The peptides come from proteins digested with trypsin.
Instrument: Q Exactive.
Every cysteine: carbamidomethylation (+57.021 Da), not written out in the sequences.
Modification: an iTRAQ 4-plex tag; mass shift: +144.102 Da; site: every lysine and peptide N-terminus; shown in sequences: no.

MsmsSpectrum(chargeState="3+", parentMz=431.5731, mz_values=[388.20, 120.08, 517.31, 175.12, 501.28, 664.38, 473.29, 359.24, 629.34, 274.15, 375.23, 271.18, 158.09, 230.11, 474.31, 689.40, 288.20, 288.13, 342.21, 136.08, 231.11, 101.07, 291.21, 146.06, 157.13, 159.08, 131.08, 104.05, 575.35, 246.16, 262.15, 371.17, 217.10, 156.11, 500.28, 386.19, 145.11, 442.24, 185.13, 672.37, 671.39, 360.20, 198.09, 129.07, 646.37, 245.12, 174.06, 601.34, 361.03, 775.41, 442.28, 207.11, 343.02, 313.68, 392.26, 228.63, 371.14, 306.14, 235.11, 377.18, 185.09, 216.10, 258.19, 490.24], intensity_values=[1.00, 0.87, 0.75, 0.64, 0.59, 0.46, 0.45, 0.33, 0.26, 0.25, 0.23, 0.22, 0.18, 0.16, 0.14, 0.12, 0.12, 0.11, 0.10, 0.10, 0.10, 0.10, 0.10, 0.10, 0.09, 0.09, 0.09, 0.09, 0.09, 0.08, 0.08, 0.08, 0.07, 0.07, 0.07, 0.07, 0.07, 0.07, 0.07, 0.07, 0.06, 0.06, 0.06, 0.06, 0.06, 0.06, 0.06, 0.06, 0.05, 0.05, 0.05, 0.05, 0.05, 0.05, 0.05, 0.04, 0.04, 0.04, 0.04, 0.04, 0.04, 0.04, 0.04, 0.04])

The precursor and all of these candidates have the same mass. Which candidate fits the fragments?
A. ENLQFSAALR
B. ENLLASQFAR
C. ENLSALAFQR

Select A (ENLQFSAALR).

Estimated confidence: 99%
Peak assignments: 175.12 (y1), 288.20 (y2), 359.24 (y3), 517.31 (y5), 664.38 (y6), 274.15 (b1), 388.20 (b2), 501.28 (b3), 629.34 (b4), 158.09 (y1-NH3), 271.18 (y2-NH3), 342.21 (y3-NH3), 500.28 (y5-NH3), 646.37 (y6-H2O), 775.41 (y7-NH3), 371.17 (b2-NH3), 246.16 (a1), 360.20 (a2), 473.29 (a3), 601.34 (a4), 131.08 (int(SA-CO)), 157.13 (int(AL-CO)), 159.08 (int(SA)), 185.13 (int(AL)), 207.11 (int(FS-CO)), 217.10 (int(FS-H2O)), 230.11 (int(SAA)), 235.11 (int(FS)), 288.13 (int(FSA-H2O)), 306.14 (int(FSA)), 377.18 (int(FSAA)), 101.07 (imm(Q)), 120.08 (imm(F)), 145.11 (intact tag)